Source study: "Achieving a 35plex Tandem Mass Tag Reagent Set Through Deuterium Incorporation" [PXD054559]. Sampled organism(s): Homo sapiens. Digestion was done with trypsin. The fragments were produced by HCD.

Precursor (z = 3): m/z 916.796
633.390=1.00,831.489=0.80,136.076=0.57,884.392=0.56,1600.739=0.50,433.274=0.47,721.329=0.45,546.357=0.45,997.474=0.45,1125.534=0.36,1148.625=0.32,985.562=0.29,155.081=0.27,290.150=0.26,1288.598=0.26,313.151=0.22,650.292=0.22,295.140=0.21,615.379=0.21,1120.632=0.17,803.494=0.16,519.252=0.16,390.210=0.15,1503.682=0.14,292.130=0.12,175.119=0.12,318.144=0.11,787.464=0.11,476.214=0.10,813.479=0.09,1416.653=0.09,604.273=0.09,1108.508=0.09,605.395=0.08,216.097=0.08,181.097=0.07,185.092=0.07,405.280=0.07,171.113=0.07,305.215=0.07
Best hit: [TMTpro]-QLSPTPGYPSQYQLYAMENTR
Confidence: 99%
Alternative assignments: none
Theoretical neutral mass: 2747.3550 Da
Matched intensity: 95%
Bonds covered: 17 of 20
Protein: Nuclear receptor corepressor 1 (NCOR1, O75376)
Measured neutral mass: 2747.366 Da
Assigned peaks: y(1) 175.119 | y(3) 390.210 | y(4) 519.252 | y(5) 650.292 | y(6) 721.329 | y(7) 884.392 | y(8) 997.474 | y(9) 1125.534 | y(10) 1288.598 | y(11) 1416.653 | y(12) 1503.682 | y(13) 1600.739 | b(1) 433.274 | b(2) 546.357 | b(3) 633.390 | b(5) 831.489 | b(7) 985.562 | b(8) 1148.625 | y(9)-17 1108.508 | b(3)-18 615.379 | b(5)-18 813.479 | a(1) 405.280 | a(3) 605.395 | a(5) 803.494 | a(8) 1120.632 | int. PG 155.081 | int. SP 185.092 | int. SQ 216.097 | int. QY 292.130 | int. PSQ-18 295.140 | int. PSQ 313.151 | int. PGY 318.144 | int. YPSQ 476.214 | int. PSQYQ 604.273 | Imm-Y 136.076 | tag ion 305.215